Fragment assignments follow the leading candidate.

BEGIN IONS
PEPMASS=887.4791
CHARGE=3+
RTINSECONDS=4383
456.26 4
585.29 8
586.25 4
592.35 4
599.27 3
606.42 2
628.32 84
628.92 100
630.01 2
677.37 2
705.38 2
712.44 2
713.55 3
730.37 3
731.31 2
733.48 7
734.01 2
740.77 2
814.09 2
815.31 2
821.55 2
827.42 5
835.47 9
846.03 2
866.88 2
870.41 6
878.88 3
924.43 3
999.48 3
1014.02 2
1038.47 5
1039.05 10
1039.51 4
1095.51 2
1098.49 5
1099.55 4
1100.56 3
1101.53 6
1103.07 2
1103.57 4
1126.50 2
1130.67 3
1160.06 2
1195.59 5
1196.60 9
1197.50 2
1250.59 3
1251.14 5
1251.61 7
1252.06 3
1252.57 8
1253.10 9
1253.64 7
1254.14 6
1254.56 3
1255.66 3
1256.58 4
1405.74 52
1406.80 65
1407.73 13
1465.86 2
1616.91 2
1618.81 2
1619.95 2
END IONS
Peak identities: y4 456.26; y5 585.29; y9 999.48; y10 1098.49; y11 1195.59; y13 1405.74; b9 1255.66; b9²⁺ 628.32; b11 1465.86; b11²⁺ 733.48; b17²⁺ 1039.05; b18²⁺ 1103.07
Best hit: [+304.2071]-VERPAEGPDPLPVGEIDELPAR [90%]
Backbone bonds with an ion: 6 of 21; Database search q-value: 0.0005; Protein: Serine phosphatase RsbU, regulator of sigma subunit (KY5_3850c, A0A291QBC5); Organism: Streptomyces formicae; Residues the ladder does not order: V1-D9, P10-L11, G14-D17, L19-R22

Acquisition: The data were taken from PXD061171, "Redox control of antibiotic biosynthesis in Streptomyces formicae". organism=Streptomyces formicae. Recorded for this sample: material: whole-cell biomass; medium: SFM agar; time: 5 days growth. Digestion was done with trypsin. For these measurements the instrument was Orbitrap Eclipse and fragmentation was done by CID. Fragment masses are of low resolution, good to about 0.5 m/z.